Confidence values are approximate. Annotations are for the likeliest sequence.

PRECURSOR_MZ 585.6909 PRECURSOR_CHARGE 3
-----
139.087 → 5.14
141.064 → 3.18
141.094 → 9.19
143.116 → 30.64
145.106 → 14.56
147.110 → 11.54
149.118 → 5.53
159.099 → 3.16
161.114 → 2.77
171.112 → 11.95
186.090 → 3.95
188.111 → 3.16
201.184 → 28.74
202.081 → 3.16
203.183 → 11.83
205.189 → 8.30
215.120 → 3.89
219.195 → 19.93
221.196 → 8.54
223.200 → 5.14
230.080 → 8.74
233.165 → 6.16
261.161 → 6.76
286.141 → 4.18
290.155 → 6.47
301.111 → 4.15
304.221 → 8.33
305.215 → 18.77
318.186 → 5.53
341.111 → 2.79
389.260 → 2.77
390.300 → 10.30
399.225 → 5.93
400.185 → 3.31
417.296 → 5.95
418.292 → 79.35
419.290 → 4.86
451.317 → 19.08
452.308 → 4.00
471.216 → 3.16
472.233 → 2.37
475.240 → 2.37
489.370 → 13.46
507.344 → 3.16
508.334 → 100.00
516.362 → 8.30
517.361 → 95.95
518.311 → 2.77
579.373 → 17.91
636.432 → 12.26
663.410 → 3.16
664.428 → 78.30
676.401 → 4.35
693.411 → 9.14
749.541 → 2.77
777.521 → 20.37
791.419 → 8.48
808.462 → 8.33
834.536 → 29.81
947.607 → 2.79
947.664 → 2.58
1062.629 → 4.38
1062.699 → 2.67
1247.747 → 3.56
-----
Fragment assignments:
451.317 y1
508.334 y2
579.373 y3
693.411 y4
808.462 y5
418.292 b1
517.361 b2
664.428 b3
777.521 b4
834.536 b5
947.607 b6
1062.629 b7
1247.747 b9
676.401 y4-NH3
791.419 y5-NH3
390.300 a1
489.370 a2
636.432 a3
143.116 int LG-CO
171.112 int LG
301.111 int DNA
Shortlist:
#1 (itraq8)-LVFLGLDNAGK(itraq8): very strong, 99%
Elemental formula: C67[13C]14H135N19[15N]2O21
Calculated monoisotopic mass: 1754.0552 Da
Precursor error: -2.5 ppm
Share of listed intensity explained: 67%
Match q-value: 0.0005
Neutral mass: 1754.051 Da
Residues whose order the peaks leave open: none

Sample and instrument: The analysed material came from Homo sapiens. Experimental condition: strain: Calu-3; material: cells. Protease used: trypsin. The instrument used was TripleTOF 5600.